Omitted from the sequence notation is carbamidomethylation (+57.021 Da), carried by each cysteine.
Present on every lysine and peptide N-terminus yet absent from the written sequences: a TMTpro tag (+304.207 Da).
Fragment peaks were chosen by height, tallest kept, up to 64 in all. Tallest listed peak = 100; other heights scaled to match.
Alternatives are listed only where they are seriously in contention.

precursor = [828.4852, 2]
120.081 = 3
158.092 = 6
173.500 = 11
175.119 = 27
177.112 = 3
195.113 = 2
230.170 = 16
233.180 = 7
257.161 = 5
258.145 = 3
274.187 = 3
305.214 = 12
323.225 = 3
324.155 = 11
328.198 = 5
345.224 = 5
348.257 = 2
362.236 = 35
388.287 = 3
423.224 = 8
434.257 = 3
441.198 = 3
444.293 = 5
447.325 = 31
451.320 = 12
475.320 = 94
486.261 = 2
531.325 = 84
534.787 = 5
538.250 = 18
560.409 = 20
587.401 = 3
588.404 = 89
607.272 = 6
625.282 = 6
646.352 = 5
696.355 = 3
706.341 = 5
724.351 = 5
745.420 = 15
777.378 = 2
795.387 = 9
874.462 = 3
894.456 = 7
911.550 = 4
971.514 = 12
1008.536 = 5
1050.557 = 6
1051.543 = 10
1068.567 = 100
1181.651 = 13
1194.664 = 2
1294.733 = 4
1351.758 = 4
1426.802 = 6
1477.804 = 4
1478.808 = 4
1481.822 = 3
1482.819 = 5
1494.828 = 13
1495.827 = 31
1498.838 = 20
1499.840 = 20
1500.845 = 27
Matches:
  GLIPPEVDSVAVR, 0.99
Calculated mass: 1654.9579 Da
Error: -1.2 ppm
Matched intensity: 73%
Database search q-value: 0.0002
Observed mass: 1654.956 Da
Order not shown by the fragments: none
Labelled peaks: y1 (175.12), y2 (274.19), y3 (345.22), y4 (444.29), y5 (531.33), y6 (646.35), y7 (745.42), y8 (874.46), y9 (971.51), y9²⁺ (486.26), y10 (1068.57), y10²⁺ (534.79), y11 (1181.65), y12 (1294.73), b1 (362.24), b2 (475.32), b3 (588.40), b6 (911.55), y1-NH3 (158.09), y2-NH3 (257.16), y3-NH3 (328.20), y10-H2O (1050.56), y10-NH3 (1051.54), b9-H2O (1194.66), a2 (447.33), a3 (560.41), internal-PP (195.11), internal-SVA (258.15), internal-PPE (324.16), internal-PPEV (423.22), internal-PEVD (441.20), internal-PPEVD (538.25), internal-PPEVDS (625.28), whole tag (305.21)

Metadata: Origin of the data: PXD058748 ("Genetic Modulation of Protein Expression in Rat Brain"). The sample comes from Rattus norvegicus. Sample conditions: material: whole brain. The proteins had been digested by trypsin. Acquisition details: instrument Orbitrap Fusion, fragmentation HCD.